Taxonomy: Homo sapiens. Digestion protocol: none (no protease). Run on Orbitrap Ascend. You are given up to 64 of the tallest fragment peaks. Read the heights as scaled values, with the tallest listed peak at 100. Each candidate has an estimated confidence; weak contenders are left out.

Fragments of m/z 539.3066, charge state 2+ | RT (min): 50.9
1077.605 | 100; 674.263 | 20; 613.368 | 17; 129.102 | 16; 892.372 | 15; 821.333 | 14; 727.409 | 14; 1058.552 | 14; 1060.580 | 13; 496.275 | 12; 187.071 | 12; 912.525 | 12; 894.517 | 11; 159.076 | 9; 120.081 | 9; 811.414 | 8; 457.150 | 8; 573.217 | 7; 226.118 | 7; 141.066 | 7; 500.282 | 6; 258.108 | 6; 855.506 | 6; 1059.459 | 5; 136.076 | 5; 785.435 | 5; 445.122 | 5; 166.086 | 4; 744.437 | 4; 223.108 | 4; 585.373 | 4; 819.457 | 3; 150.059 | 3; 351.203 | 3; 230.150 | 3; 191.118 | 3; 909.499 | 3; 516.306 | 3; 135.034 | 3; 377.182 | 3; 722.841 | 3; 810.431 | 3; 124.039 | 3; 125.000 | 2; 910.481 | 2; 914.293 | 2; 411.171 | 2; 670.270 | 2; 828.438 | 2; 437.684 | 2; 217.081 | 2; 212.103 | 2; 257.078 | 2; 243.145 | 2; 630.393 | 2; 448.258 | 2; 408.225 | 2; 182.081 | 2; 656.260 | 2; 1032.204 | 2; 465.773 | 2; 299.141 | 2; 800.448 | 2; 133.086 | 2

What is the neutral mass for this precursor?
That works out to 1076.599 Da: (m/z − 1.00728) × 2.

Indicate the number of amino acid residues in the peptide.
9 residues.

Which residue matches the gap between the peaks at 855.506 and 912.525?
The gap is 57.019, which matches glycine (G), residue mass 57.021.

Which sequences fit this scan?
RETLINKGF
Confidence: 0.99
Next best: n/a

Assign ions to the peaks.
ion	m/z
y1	166.086
y2	223.108
y3	351.203
b4	500.282
b5	613.368
b6	727.409
b7	855.506
b8	912.525
b8-H2O	894.517
b8-NH3++	448.258
a5	585.373
precursor	1077.605
immonium F	120.081